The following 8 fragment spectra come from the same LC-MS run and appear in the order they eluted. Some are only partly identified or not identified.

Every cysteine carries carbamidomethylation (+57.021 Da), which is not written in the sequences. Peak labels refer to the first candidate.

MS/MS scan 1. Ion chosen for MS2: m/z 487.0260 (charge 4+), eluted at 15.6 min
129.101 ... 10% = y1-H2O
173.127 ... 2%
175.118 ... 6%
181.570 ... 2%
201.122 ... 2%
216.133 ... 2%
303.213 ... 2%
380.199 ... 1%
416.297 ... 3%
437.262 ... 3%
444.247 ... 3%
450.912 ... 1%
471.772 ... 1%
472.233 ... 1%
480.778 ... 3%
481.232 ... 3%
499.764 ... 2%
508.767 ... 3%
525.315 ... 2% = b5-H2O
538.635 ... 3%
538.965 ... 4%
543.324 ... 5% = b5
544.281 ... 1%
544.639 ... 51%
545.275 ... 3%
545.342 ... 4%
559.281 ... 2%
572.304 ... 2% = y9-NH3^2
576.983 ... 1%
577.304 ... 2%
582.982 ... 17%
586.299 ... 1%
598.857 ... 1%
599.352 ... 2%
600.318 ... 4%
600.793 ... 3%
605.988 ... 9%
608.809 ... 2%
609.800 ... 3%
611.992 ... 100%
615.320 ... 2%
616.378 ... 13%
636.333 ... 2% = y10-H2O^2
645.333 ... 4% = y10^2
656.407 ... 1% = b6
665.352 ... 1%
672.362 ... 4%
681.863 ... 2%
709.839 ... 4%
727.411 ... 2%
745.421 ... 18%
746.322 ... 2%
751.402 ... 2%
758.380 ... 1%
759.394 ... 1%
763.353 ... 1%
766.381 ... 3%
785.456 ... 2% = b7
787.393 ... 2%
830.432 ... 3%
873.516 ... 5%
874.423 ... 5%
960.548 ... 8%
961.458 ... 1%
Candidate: RVISSIEQKTERNEKK, probability 60% or other, probability 40%

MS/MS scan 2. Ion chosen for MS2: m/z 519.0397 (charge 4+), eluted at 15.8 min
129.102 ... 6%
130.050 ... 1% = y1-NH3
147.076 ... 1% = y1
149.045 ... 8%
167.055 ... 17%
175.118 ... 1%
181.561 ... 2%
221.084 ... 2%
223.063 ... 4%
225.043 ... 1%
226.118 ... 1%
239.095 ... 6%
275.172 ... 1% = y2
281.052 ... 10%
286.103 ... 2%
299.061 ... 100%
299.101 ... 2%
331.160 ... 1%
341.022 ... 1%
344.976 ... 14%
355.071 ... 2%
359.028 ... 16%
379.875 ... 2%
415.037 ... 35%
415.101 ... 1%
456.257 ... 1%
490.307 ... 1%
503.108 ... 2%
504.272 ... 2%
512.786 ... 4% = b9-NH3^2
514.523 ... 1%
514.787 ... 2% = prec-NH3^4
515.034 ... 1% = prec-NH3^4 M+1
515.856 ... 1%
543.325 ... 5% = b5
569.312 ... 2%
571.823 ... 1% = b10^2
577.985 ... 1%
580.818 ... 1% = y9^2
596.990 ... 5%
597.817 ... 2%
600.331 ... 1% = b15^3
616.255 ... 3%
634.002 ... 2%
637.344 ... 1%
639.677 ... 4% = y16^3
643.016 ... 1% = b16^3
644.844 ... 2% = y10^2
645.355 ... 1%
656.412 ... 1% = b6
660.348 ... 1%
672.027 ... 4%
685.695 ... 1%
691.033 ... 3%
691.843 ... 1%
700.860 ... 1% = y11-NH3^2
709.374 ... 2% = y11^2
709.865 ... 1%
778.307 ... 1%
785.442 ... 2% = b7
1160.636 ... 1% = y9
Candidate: RVISSIEQKTERNEKKQ, probability 90%
Chemical formula: C86H153N29O30; Error: -2.0 ppm; Taxon: Homo sapiens; Cleavage: one end was not made by the enzyme; Order not fixed by the main ion series: V2-S5, K9-T10, E11-K15

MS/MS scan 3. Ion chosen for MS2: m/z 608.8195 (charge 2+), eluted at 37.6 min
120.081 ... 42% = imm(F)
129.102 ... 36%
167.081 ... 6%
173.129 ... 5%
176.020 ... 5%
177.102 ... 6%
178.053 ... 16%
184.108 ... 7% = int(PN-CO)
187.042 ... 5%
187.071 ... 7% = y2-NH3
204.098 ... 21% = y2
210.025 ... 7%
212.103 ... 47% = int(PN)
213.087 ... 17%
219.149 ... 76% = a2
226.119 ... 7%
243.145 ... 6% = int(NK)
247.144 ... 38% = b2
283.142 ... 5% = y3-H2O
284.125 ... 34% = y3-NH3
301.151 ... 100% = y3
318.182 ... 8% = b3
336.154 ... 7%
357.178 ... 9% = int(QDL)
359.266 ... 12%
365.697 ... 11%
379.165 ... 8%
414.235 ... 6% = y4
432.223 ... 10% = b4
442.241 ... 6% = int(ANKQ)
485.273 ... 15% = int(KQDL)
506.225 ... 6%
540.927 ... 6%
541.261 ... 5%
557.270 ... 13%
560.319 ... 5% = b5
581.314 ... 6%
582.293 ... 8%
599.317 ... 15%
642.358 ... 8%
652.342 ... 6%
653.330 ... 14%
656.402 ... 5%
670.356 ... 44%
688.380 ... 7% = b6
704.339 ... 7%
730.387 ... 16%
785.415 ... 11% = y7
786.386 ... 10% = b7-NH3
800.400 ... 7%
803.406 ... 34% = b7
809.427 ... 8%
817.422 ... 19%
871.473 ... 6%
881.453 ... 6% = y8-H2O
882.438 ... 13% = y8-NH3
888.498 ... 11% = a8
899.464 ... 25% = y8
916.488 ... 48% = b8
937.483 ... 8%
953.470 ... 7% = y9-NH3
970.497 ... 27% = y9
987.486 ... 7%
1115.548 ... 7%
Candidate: VFANKQDLPNA, probability 99%
Chemical formula: C54H85N15O17; Error: -0.3 ppm; Cleavage: one end was not made by the enzyme; Order not fixed by the main ion series: V1-F2, N10-A11

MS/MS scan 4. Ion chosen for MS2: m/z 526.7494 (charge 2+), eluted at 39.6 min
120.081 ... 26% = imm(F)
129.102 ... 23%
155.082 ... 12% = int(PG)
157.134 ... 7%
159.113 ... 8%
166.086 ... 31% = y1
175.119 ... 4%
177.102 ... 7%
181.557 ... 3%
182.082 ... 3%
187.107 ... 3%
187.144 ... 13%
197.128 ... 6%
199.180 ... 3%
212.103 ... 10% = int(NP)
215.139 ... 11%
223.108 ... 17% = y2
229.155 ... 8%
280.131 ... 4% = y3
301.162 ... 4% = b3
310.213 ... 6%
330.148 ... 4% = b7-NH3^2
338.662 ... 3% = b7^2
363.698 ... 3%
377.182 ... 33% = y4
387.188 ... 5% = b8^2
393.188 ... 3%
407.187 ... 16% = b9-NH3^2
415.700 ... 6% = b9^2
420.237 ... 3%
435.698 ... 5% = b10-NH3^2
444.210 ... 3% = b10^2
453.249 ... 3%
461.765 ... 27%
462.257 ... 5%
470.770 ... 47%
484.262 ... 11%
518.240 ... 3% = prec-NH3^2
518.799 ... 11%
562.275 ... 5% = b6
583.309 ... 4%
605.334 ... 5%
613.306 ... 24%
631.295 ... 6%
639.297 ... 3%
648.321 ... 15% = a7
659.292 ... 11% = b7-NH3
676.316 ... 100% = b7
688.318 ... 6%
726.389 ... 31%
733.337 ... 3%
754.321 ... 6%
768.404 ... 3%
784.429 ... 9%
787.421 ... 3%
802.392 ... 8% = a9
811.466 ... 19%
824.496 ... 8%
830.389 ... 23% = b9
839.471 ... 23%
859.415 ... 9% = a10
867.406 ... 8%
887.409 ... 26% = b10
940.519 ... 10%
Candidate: SGRFGGNPGGF, probability 99%
Chemical formula: C46H65N15O14; Error: +0.7 ppm; Taxon: Homo sapiens; Cleavage: one end was not made by the enzyme; Order not fixed by the main ion series: S1-R3, F4-G6

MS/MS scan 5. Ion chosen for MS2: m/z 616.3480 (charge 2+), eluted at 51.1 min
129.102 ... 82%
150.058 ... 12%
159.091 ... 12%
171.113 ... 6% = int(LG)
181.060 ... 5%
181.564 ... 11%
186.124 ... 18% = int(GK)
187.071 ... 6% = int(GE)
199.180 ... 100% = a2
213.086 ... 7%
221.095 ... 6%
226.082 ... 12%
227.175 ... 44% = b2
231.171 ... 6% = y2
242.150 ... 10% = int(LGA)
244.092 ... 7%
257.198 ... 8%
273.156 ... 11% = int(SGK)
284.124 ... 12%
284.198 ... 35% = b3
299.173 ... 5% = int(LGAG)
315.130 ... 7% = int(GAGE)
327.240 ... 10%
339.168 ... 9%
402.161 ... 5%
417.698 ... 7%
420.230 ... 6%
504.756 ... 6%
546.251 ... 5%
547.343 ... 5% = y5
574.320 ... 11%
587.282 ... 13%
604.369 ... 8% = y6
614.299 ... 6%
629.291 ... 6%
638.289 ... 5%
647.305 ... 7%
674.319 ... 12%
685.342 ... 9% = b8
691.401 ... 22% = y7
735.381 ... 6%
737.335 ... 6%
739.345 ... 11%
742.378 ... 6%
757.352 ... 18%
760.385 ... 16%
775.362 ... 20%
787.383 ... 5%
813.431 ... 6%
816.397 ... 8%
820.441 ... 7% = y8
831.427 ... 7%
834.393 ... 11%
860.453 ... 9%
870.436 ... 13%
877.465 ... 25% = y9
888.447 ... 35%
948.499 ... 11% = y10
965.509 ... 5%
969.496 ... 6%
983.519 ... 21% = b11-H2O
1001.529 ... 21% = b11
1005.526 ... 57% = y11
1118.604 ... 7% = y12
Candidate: LLGAGESGKSTIV, probability 99%
Chemical formula: C53H94N14O19; Error: -0.4 ppm; Cleavage: one end was not made by the enzyme; Order not fixed by the main ion series: K9-T11, I12-V13

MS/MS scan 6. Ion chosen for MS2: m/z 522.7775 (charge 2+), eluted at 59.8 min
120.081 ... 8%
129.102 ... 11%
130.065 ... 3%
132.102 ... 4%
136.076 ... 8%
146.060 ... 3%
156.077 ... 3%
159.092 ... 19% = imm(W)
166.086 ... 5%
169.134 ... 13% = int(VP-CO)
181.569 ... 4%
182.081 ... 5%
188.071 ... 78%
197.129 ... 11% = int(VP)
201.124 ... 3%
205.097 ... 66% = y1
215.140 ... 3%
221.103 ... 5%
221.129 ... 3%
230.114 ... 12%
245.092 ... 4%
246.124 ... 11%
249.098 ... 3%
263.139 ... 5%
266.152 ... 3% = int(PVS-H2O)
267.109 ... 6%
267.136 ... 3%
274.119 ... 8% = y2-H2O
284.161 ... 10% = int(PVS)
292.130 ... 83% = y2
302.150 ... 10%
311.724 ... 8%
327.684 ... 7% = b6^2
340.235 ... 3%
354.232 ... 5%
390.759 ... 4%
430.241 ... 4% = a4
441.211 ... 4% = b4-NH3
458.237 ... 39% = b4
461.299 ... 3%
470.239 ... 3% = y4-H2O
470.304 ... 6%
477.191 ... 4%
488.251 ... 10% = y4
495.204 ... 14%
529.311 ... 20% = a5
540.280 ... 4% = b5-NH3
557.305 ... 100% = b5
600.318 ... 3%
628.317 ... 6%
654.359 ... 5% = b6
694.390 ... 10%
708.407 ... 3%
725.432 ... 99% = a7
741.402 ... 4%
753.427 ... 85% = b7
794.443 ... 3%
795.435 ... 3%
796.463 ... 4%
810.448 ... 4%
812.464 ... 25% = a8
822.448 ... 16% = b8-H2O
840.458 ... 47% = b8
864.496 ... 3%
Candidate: RATEVPVSW, probability 99%
Chemical formula: C47H73N13O14; Error: +0.4 ppm; Cleavage: one end was not made by the enzyme; Order not fixed by the main ion series: R1-E4

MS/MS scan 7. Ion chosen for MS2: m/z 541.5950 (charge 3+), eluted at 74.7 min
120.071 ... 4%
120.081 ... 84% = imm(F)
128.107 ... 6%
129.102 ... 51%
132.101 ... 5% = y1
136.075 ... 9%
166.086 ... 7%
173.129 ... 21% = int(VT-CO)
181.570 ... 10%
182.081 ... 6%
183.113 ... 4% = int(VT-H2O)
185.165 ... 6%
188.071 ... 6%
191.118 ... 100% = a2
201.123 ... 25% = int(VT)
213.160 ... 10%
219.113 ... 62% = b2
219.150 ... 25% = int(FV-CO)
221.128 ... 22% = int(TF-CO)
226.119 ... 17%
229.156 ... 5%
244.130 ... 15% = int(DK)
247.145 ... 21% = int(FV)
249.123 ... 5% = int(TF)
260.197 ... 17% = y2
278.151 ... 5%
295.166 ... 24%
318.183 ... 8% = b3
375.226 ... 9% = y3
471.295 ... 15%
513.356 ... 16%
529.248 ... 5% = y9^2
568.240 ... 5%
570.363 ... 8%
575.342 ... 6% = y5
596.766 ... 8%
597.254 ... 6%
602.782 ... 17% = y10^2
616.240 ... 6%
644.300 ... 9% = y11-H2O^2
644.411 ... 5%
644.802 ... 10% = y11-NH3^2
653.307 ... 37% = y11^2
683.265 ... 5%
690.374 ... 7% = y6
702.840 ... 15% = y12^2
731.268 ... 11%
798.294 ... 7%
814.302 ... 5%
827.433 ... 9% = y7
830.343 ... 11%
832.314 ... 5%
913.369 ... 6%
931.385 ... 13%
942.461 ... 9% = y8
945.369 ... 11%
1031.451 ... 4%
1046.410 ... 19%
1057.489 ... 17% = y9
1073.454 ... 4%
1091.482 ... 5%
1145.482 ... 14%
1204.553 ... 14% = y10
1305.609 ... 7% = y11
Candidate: AFVTFDDHDTVDKI, probability 99%
Chemical formula: C73H107N17O25; Error: +0.5 ppm; Taxon: Homo sapiens; Cleavage: one end was not made by the enzyme; Order not fixed by the main ion series: A1-F2, T10-V11

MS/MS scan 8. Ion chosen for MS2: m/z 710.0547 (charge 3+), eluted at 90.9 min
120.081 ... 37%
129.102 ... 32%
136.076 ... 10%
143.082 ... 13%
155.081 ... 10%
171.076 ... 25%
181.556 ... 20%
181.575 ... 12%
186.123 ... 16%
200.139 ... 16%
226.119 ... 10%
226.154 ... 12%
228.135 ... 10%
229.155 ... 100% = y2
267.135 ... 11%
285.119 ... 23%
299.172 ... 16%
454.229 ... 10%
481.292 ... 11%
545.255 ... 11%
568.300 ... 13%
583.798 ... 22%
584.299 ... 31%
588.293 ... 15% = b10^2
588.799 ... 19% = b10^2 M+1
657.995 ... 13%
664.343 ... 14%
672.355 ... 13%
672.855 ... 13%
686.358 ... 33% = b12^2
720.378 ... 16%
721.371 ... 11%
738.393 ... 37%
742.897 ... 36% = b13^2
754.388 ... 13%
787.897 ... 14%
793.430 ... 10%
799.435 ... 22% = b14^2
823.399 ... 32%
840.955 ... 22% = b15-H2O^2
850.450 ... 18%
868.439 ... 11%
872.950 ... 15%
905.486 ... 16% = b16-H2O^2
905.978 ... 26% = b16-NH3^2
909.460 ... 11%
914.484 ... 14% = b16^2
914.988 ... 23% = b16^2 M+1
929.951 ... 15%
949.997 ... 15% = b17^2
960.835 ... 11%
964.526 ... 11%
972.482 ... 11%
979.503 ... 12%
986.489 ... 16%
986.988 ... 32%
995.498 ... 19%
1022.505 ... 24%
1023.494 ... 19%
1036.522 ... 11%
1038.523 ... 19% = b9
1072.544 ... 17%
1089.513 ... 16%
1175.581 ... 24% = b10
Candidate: NELRVAPEEHPVLLTEAPL isolated at M+1, probability 90%
Chemical formula: C95H155N25O30; Order not fixed by the main ion series: N1-E9, P11-V12, T15-E16, P18-L19

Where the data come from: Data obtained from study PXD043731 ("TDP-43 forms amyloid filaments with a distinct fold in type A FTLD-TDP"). Species of origin: Homo sapiens. The protein sample was treated with chymotrypsin for digestion. Data were collected with HCD fragmentation on Orbitrap Eclipse.